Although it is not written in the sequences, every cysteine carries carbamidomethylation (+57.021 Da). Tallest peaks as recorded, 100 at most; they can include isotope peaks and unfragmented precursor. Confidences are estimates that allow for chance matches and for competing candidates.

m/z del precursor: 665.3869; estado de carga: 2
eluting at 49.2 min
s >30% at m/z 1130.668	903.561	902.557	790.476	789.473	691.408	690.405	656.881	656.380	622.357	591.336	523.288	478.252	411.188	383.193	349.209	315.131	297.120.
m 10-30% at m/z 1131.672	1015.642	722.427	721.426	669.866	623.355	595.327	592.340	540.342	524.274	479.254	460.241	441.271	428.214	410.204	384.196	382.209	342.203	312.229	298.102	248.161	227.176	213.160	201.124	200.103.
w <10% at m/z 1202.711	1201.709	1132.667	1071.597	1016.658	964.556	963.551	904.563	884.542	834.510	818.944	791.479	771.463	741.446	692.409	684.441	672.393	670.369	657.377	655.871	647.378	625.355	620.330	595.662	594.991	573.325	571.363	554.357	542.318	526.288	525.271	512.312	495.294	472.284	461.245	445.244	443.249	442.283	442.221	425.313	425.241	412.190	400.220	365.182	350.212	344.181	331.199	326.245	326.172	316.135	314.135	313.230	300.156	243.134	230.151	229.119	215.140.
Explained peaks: y2 +TK (248.16), y3 +T (349.21), y4 +E (478.25), y5 +I (591.34), y6 +V (690.41), y7 +V (789.47), y8 +L (902.56), y9 +I (1015.64), y10 +D (1130.67), y11 +A (1201.71), b2 +QA (200.10), b3 +D (315.13), b4 +I (428.21), y2-H2O (230.15), y3-H2O (331.20), y4-H2O (460.24), y5-H2O (573.33), y6-H2O (672.39), y7-H2O (771.46), y8-H2O (884.54), b3-H2O (297.12), b3-NH3 (298.10), b4-H2O (410.20), b4-NH3 (411.19), b5-H2O (523.29), b5-NH3 (524.27), b6-H2O (622.36), b7-H2O (721.43), b8-H2O (834.51), b9-H2O (963.55), a4 (400.22), precursor-H2O++ (656.38), int. DI-CO (201.12), int. LV (213.16), int. IE-CO (215.14), int. IL (227.18), int. DI (229.12), int. IE (243.13), int. ADI (300.16), int. LVV (312.23), int. IET-H2O (326.17), int. ILV (326.25), int. DIL (342.20), int. IET (344.18), int. ILVV (425.31), int. DILV (441.27), int. VIET (443.25), int. LVV isotope (313.23), b3 isotope (316.14), y3 isotope (350.21), b4-NH3 isotope (412.19), y4-H2O isotope (461.25), y4 isotope (479.25), y5 isotope (592.34), b6-H2O isotope (623.36), precursor-H2O++ isotope (656.88), precursor-H2O++ 2nd isotope (657.38), y6 isotope (691.41), y6 2nd isotope (692.41), b7-H2O isotope (722.43), y7 isotope (790.48), y7 2nd isotope (791.48), y8 isotope (903.56), y8 2nd isotope (904.56), b9-H2O isotope (964.56), y10 isotope (1131.67), y10 2nd isotope (1132.67), y11 isotope (1202.71)
Shortlist:
1) QADILVVIETTK (99%)
PTMs: none
Molecular formula: C59H104N14O20
Calculated mass: 1328.7551 Da
Mass error: +3.1 ppm
Intensity explained: 84%
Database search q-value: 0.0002
Stretches of unproven order: T11-K12

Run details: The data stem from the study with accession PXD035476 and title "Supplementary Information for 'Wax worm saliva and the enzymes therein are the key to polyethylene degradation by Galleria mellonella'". Origin (species): Galleria mellonella. Conditions of this sample: material: saliva; time: larva; medium: beeswax. Enzymatic digestion was performed using trypsin. Data were collected on Q Exactive HF.